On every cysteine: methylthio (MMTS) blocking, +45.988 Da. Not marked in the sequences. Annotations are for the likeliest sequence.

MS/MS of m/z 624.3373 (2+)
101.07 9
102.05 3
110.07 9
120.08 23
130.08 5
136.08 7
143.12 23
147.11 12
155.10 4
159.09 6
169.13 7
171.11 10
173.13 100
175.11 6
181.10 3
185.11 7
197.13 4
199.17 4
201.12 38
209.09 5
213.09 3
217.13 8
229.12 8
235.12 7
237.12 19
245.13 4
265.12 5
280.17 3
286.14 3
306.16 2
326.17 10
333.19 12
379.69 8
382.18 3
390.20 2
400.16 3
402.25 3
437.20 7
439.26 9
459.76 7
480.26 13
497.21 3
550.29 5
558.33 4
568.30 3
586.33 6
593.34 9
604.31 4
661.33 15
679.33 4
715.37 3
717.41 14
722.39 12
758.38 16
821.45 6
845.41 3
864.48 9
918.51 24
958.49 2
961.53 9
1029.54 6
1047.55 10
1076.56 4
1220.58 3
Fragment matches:
- y1, 147.11
- y2, 333.19
- y3, 480.26
- y4, 593.34
- y5, 722.39
- y6, 821.45
- y7, 918.51
- y7++, 459.76
- y8, 1047.55
- b2, 201.12
- y1-NH3, 130.08
- y8-H2O, 1029.54
- a2, 173.13
- int PV-CO, 169.13
- int PV, 197.13
- int VE, 229.12
- int VEP, 326.17
- int ELF, 390.20
- int PVEL, 439.26
- int PVELF, 586.33
- immonium F, 120.08
- immonium W, 159.09
Top candidate: TVEPVELFWK
Confidence in the match: 99%
PTMs: none; Intensity explained: 55%; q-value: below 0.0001; Organism: Gallus gallus; Neutral mass: 1246.660 Da
Further peaks fit a co-eluting peptide: GIDPFSLDALAK, 2+, precursor 623.84. Ions: b3 286.14, y7 717.41, y8 864.48, y9 961.53, y10 1076.56

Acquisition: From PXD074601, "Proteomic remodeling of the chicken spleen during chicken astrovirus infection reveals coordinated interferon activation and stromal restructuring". Material from Gallus gallus was analysed. Experimental condition: strain: specific-pathogen-free White Leghorn; material: spleen; time: 4 days post-infection. Cleavage enzyme: trypsin. Run on Q Exactive.